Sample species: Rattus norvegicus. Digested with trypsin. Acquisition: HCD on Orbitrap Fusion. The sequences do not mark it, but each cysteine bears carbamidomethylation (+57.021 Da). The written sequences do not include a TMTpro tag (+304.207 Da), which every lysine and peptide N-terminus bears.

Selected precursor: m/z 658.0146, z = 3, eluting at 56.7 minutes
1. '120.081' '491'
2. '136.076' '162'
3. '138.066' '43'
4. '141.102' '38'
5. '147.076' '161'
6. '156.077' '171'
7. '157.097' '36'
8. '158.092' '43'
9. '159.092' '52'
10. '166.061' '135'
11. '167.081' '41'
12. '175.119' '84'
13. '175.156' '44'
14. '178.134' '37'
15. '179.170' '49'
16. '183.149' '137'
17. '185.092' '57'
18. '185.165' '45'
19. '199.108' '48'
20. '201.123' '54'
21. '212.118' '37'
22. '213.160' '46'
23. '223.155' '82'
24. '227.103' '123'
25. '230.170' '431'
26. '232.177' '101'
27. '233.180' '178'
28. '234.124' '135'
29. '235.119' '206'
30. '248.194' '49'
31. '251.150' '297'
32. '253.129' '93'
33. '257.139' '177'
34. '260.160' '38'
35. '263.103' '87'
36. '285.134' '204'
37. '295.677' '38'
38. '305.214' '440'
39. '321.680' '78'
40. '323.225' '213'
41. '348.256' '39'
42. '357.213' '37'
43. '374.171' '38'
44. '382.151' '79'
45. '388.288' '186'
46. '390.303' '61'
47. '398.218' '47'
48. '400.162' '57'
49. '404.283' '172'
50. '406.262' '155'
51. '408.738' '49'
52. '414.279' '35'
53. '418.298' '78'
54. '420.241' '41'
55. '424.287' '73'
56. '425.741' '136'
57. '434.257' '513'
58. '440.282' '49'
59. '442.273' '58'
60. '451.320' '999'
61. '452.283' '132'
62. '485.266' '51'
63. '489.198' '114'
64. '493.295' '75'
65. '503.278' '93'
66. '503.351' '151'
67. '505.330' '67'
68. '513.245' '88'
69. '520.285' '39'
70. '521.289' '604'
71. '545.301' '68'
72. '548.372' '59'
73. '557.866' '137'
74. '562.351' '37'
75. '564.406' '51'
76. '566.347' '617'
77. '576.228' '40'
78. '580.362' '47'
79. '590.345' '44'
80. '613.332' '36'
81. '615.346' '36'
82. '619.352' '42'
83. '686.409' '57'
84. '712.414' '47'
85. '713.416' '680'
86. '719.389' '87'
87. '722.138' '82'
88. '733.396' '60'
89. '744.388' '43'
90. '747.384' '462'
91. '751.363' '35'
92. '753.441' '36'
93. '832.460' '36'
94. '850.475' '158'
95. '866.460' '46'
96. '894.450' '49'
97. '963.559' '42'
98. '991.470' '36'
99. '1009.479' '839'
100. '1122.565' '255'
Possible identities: {"ESPEFDLHFDK": 0.99}
Modified residues: only the fixed ones; Calculated monoisotopic mass: 1971.0235 Da; Precursor mass error: -0.8 ppm; Matched intensity: 62%; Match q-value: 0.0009; Protein match: Exocyst complex component 1 (Exoc1, A0A8I5ZLJ5); Location: 86-96; Observed mass: 1971.022 Da
Annotation:
* 120.081 = immonium F
* 157.097 = int(SP-28)
* 167.081 = int(SP-18)
* 185.092 = int(SP)
* 199.108 = int(PE-28)
* 223.155 = int(LH-28)
* 227.103 = int(PE)
* 251.150 = int(LH)
* 257.139 = int(HF-28)
* 263.103 = int(FD)
* 285.134 = int(HF)
* 305.214 = cleaved tag
* 357.213 = y(3)^2+
* 374.171 = int(PEF)
* 398.218 = int(LHF)
* 400.162 = int(HFD)
* 406.262 = a(1)
* 425.741 = y(4)^2+
* 434.257 = b(1)
* 451.320 = y(1)
* 489.198 = int(PEFD)
* 493.295 = a(2)
* 503.278 = b(2)-18
* 513.245 = int(FDLH)
* 521.289 = b(2)
* 566.347 = y(2)
* 590.345 = a(3)
* 613.332 = y(7)^2+
* 713.416 = y(3)
* 719.389 = a(4)
* 747.384 = b(4)
* 832.460 = y(4)-18
* 850.475 = y(4)
* 866.460 = a(5)
* 894.450 = b(5)
* 963.559 = y(5)
* 991.470 = b(6)-18
* 1009.479 = b(6)
* 1122.565 = b(7)